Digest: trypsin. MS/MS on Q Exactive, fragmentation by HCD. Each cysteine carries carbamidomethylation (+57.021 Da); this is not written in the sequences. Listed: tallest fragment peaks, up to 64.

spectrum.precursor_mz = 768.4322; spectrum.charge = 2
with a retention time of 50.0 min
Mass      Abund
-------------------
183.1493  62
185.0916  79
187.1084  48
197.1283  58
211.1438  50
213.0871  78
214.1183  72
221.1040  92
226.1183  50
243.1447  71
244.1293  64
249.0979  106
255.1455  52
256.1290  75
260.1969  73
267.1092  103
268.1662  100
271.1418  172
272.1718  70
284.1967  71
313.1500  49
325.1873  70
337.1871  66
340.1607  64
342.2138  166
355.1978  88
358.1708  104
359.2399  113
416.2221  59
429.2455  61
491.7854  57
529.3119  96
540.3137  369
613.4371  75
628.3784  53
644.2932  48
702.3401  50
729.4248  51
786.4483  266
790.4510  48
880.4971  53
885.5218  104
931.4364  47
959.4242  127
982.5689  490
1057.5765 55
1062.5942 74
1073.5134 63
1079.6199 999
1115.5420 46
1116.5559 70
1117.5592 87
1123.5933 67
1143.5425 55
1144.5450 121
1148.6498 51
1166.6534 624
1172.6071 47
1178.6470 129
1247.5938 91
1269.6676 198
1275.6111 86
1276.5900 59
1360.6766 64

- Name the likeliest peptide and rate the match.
  GGVGVSPPVGTVLGSPR
Posterior probability: 99%
Also possible: none in contention

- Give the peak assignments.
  {"185.0916": "SP internal", "187.1084": "VS internal", "197.1283": "PV internal", "214.1183": "b3+", "226.1183": "GVS-H2O internal", "243.1447": "a4+", "244.1293": "GVS internal", "255.1455": "y2-NH3+", "271.1418": "b4+", "272.1718": "y2+", "355.1978": "PVGT internal", "416.2221": "y4+", "491.7854": "y10++", "529.3119": "y5+", "540.3137": "y11++", "628.3784": "y6+", "729.4248": "y7+", "786.4483": "y8+", "885.5218": "y9+", "982.5689": "y10+", "1062.5942": "y11-NH3+", "1079.6199": "y11+", "1148.6498": "y12-H2O+", "1166.6534": "y12+"}

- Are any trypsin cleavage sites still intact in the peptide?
  None were missed.